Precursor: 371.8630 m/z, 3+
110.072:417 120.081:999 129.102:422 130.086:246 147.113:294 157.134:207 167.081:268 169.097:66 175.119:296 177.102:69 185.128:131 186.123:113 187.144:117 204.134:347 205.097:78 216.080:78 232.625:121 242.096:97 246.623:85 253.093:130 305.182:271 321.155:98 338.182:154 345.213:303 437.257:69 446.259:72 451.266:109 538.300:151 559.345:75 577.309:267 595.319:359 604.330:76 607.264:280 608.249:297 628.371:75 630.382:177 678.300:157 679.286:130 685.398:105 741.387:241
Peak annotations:
110.072 → imm H
129.102 → y1-H2O
130.086 → y1-NH3
147.113 → y1
186.123 → y2-H2O
204.134 → y2
242.096 → b2-H2O
246.623 → b4-H2O 2+
305.182 → y3
604.330 → y6
607.264 → b5-H2O
608.249 → b5-NH3
678.300 → b6-H2O
679.286 → b6-NH3
741.387 → y7
Top candidate: QMIHDALTGK [very high, 99%]
Modified residues: none
Elemental formula: C47H80N14O15S
Calculated mass: 1112.5648 Da
Intensity explained: 43%
Observed mass: 1112.567 Da
Residues whose order the peaks leave open: Q1-I3, D5-L7

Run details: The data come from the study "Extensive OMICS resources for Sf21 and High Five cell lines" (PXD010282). Organisms in this study: Spodoptera frugiperda and Trichoplusia ni. Experimental condition: strain: Sf21; material: cells; extract: tryptic peptides, high pH reversed-phase prefractionated; method: MaxQuant Andromeda peak list, HCD FTMS. Proteolytic enzyme: trypsin. Note that fragments of known charge are reported as if singly charged.